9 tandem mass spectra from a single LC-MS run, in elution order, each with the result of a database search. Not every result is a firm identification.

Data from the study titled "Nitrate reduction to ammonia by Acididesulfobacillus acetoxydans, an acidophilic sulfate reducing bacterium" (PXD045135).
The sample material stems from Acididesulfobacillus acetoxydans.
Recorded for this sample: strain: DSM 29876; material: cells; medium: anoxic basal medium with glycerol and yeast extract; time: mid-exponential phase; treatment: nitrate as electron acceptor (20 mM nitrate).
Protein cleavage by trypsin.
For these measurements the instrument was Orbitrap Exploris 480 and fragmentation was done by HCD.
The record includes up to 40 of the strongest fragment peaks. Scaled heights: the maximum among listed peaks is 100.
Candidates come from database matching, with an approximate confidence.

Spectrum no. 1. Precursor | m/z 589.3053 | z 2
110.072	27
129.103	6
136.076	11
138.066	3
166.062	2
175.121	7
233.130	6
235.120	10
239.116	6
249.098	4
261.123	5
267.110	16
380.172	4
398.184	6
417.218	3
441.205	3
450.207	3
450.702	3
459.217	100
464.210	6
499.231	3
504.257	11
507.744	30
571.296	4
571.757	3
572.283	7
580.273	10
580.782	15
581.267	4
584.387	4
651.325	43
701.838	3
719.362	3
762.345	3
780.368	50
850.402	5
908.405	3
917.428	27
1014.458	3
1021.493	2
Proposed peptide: RLPEETGGYR, probability 90%
Calculated monoisotopic mass: 1176.5887 Da
Bonds covered: 3 of 9
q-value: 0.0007
Measured neutral mass: 1176.596 Da
Annotation:
- Imm-Y, 136.076
- y1, 175.121
- precursor-NH3++, 580.782
- y8, 908.405
- y9, 1021.493
Apparently also in the isolation window: YPHEFSGGQR/2 at m/z 589.28, with b2 261.123, b3 398.184, y4 417.218, y6 651.325, y7 780.368, y8 917.428

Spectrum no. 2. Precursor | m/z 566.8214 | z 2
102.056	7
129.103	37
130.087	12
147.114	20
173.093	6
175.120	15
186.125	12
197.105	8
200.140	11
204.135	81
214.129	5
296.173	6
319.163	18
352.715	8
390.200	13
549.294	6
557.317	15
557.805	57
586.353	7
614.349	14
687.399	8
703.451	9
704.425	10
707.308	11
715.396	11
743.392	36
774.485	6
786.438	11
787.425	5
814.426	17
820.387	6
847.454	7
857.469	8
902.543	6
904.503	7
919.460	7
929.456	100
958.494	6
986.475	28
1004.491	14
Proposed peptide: TALSTTGGVTPK, probability 65% or ETGAASVTLKR, probability 5%
Another sequence also explains some of the peaks.
Measured neutral mass: 1131.628 Da
Annotation (top candidate):
- y1-H2O, 129.103
- y1-NH3, 130.087
- y1, 147.114
- b2, 173.093
- precursor-H2O++, 557.805
- y8-NH3, 743.392
- y9, 847.454
Apparently also in the isolation window: GRVLGMEADGK/2 at m/z 566.80, with y2 204.135, b2 214.129, y3 319.163, y4 390.200, b6 614.349, b8 814.426, y8 820.387, y9 919.460, b9 929.456, b10 986.475

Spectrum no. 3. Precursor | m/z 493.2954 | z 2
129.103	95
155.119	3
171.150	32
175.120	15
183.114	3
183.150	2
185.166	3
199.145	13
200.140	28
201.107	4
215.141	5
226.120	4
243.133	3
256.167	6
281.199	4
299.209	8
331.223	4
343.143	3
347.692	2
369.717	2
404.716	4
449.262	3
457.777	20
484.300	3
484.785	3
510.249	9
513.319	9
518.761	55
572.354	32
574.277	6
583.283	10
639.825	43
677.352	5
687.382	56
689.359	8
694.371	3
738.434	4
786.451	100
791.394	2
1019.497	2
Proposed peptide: AKVDGNLLR, probability 99%
Calculated monoisotopic mass: 984.5716 Da
Bonds covered: 5 of 8
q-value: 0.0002
Measured neutral mass: 984.576 Da
Annotation:
- y1, 175.120
- b2-NH3, 183.114
- b2, 200.140
- b3-H2O, 281.199
- b3, 299.209
- y8-NH3++, 449.262
- y8++, 457.777
- precursor-NH3++, 484.785
- y5, 572.354
- y6, 687.382
- y7, 786.451

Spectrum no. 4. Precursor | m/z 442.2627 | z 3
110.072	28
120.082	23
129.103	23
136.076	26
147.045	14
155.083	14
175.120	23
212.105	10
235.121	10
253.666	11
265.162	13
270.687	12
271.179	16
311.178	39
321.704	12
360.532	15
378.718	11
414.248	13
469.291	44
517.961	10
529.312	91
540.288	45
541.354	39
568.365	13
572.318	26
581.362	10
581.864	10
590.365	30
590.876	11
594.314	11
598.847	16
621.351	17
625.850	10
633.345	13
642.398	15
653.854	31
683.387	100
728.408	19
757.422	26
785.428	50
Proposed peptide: RIVHDYPGLVR, probability 90%
Calculated monoisotopic mass: 1323.7412 Da
Bonds covered: 4 of 10
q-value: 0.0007
Measured neutral mass: 1323.766 Da
Annotation:
- Imm-H, 110.072
- Imm-Y, 136.076
- y1, 175.120
- b4++, 253.666
- y5++, 271.179
- b5++, 311.178
- y5, 541.354
- b5, 621.351

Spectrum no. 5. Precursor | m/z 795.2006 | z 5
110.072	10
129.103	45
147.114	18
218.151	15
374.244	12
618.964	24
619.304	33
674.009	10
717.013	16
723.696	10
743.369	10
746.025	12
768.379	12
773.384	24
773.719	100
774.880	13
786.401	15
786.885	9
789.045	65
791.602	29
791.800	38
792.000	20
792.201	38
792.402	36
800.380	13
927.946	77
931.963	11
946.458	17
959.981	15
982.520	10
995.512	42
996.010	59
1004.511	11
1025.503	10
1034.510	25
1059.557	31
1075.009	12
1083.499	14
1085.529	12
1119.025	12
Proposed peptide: GLTVYRDGSREEQVLSAGAKPSAGSEAGHGQTGVTGSQAR, probability 60%
Measured neutral mass: 3970.967 Da
Annotation:
- Imm-H, 110.072
- y20+++, 618.964
- y6, 619.304
- b14-H2O++, 786.885
- precursor-H2O^5, 791.602
- precursor-NH3^5, 791.800
- precursor-NH3^5 isotope, 792.000
- precursor-NH3^5 2nd isotope, 792.201
- precursor-NH3^5 3rd isotope, 792.402
- y17++, 800.380
- y20++, 927.946
- b18++, 959.981
- b19++, 995.512
- b19++ isotope, 996.010
- y10, 1004.511
- b20++, 1059.557
- b33+++, 1085.529

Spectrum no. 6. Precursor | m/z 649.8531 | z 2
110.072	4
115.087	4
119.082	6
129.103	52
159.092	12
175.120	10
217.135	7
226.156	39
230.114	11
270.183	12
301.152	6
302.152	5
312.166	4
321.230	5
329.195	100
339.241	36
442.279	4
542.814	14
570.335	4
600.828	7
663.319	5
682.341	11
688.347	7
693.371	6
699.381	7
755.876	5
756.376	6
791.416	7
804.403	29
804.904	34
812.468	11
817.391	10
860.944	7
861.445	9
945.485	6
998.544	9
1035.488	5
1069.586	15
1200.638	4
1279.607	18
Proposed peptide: TQAWLEQPLGR, probability 85% or TQAWLEQLPGR, probability 10%
Two adjacent residues could be the other way round.
Calculated monoisotopic mass: 1297.6779 Da
Bonds covered: 7 of 10
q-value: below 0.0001
Measured neutral mass: 1297.692 Da
Annotation (top candidate):
- Imm-W, 159.092
- y1, 175.120
- b2, 230.114
- b3, 301.152
- y4, 442.279
- y5, 570.335
- y6, 699.381
- y7, 812.468
- y8, 998.544
- y9, 1069.586
Apparently also in the isolation window: PKIPFGPTYKEMLDPGR/3 at m/z 649.35, with b2 226.156, y3 329.195, b3 339.241, y6 688.347, y7 817.391, y8 945.485

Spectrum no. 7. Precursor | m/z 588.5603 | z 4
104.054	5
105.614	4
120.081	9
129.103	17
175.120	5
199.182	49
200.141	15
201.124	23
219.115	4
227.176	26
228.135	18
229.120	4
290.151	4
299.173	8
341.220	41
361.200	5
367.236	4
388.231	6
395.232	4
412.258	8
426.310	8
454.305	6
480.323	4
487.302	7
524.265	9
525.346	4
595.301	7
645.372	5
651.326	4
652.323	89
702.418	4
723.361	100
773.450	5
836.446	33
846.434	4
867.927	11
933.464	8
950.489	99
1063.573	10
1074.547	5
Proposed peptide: DIFLKPNTENIFDFRGPEAK, probability 60%
Measured neutral mass: 2350.212 Da
Annotation:
- Imm-F, 120.081
- y1-H2O, 129.103
- y2-H2O, 200.141
- a2, 201.124
- b2, 229.120
- y15++, 867.927
Apparently also in the isolation window: LLNLAGAYWR/2 at m/z 588.83, with y1 175.120, b2 227.176, b3 341.220, y2 361.200, b4 454.305, y3 524.265, y4 595.301, y5 652.323, y6 723.361, y7 836.446, y8 950.489, y9 1063.573

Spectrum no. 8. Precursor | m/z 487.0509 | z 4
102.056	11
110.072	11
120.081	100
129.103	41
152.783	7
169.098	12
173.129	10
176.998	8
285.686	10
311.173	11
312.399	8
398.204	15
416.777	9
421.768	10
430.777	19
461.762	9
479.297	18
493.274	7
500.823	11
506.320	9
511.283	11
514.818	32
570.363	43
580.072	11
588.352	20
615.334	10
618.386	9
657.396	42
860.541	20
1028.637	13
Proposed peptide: KIHLGPTLPAFLSPNVLK, probability 90%
Calculated monoisotopic mass: 1944.1561 Da
Bonds covered: 6 of 17
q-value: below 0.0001
Measured neutral mass: 1944.174 Da
Annotation:
- Imm-H, 110.072
- Imm-F, 120.081
- y1-H2O, 129.103
- int(PA), 169.098
- y5++, 285.686
- int(PNV), 311.173
- int(SPNV), 398.204
- b8-H2O++, 421.768
- b8++, 430.777
- b9++, 479.297
- b10++, 514.818
- y5, 570.363
- b11++, 588.352
- y6, 657.396
- b8, 860.541
- b10, 1028.637

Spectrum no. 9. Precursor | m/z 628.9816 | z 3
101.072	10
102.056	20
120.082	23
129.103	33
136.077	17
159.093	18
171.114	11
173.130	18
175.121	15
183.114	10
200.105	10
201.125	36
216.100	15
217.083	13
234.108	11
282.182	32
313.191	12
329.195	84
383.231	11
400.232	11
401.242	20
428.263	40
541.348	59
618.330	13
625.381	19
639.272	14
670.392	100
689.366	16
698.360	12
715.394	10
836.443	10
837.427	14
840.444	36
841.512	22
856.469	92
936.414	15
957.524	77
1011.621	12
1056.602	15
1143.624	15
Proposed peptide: TGHEVDPAEIFAKVGWE, probability 90%
Calculated monoisotopic mass: 1883.9054 Da
Bonds covered: 6 of 16
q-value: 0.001
Measured neutral mass: 1883.923 Da
Annotation:
- Imm-E, 102.056
- Imm-F, 120.082
- Imm-W, 159.093
- y5, 618.330
- b6, 639.272
- y6, 689.366
- b13++, 698.360
- y7, 836.443
- b9, 936.414
Apparently also in the isolation window: LSVTWELVPGR/2 at m/z 628.86, with y1 175.121, b2 201.125, y3 329.195, b4 401.242, y4 428.263, y5 541.348, y6 670.392, y7 856.469, y8 957.524, y10 1143.624